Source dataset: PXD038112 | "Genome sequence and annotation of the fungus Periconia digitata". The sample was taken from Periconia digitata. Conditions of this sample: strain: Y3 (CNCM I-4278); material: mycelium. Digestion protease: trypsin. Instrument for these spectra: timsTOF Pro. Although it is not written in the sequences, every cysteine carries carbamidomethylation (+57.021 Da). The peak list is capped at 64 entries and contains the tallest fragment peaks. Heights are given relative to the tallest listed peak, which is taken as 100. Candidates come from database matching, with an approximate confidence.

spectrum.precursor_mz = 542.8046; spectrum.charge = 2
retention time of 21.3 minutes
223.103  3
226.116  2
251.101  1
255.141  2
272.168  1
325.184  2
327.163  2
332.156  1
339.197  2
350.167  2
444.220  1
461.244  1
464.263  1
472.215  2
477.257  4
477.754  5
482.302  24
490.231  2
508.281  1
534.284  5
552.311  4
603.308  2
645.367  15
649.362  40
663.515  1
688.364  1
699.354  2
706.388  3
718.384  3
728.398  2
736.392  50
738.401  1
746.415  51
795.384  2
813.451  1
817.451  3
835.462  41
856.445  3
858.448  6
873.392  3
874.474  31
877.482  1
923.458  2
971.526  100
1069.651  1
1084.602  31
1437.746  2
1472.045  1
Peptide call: IPQTYPIPR
Probability correct: 99%
Formula: C51H81N13O13 | Mass error: -12.0 ppm | Protein: NADH-ubiquinone oxidoreductase 9.5 kDa subunit (PDIGIT_LOCUS14278, A0A9W4UUQ5) | Organism: Periconia digitata | Order not shown by the fragments: P6-I7, P8-R9
Ion assignments:
* 226.116 = internal PQ
* 255.141 = y(2)-NH3
* 272.168 = y(2)
* 327.163 = internal PQT
* 339.197 = b(3)
* 477.257 = y(8)-H2O++
* 477.754 = y(8)-NH3++
* 482.302 = y(4)
* 534.284 = p-NH3++
* 603.308 = b(5)
* 645.367 = y(5)
* 728.398 = y(6)-H2O
* 746.415 = y(6)
* 813.451 = b(7)
* 874.474 = y(7)
* 971.526 = y(8)
* 1084.602 = p